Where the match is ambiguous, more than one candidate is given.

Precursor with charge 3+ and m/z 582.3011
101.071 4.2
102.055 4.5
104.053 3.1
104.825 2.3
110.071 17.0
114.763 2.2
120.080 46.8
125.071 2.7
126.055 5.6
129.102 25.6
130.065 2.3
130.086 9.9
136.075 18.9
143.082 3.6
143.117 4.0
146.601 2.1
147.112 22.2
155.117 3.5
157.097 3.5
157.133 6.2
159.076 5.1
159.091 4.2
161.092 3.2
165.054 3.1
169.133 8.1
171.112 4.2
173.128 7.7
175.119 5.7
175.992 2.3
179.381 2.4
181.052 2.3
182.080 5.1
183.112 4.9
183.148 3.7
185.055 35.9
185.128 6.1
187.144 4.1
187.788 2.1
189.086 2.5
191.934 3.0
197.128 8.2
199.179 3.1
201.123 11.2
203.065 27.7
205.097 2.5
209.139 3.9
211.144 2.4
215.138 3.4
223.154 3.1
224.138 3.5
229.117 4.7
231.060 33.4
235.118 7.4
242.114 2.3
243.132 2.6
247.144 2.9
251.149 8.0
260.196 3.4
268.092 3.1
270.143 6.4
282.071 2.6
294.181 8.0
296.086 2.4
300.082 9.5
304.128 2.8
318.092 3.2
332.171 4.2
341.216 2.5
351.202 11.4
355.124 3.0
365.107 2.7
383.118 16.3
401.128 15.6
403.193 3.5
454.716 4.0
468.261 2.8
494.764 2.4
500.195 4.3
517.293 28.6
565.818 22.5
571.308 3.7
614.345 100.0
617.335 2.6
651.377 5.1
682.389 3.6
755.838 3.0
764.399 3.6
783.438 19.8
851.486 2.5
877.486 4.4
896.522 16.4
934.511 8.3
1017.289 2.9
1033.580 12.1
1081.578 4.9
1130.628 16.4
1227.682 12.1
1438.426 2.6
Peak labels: 147.11: y1 +K, 294.18: y2 +F, 351.20: y3 +G, 682.39: y6 +AFI, 783.44: y7 +T, 896.52: y8 +L, 1033.58: y9 +H, 517.29: y9++, 1130.63: y10 +P, 565.82: y10++, 1227.68: y11 +P, 614.35: y11++, 231.06: b2 +DD, 318.09: b3 +S, 129.10: y1-H2O, 130.09: y1-NH3, 300.08: b3-H2O, 401.13: b4-H2O, 500.20: b5-H2O, 203.07: a2, 143.12: internal IG-CO, 161.09: internal ST-CO, 169.13: internal VP-CO, 171.11: internal IG, 173.13: internal TV-CO, 183.11: internal TV-H2O, 187.14: internal LT-CO, 189.09: internal ST, 197.13: internal VP, 201.12: internal TV, 205.10: internal GF, 215.14: internal LT, 223.15: internal HL-CO, 235.12: internal PH, 251.15: internal HL, 332.17: internal PPH, 617.34: internal PPHLTA, 110.07: H immonium, 120.08: F immonium
First choice: DDSTVPPHLTAFIGFK, probability 0.99
Mods: none
Chemical formula: C81H121N19O24
Backbone bonds with an ion: 11 of 15
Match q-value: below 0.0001

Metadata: Organism of origin: Actinia fragacea. SDT lysis with sonication (tissues homogenised), FASP with trypsin digestion, C18 desalting; nano-LC-MS/MS on PepMap C18 column, Q Exactive HF, positive mode, data-dependent top-15 acquisition. Protein digestion was performed with trypsin. Analysis was carried out on Q Exactive HF.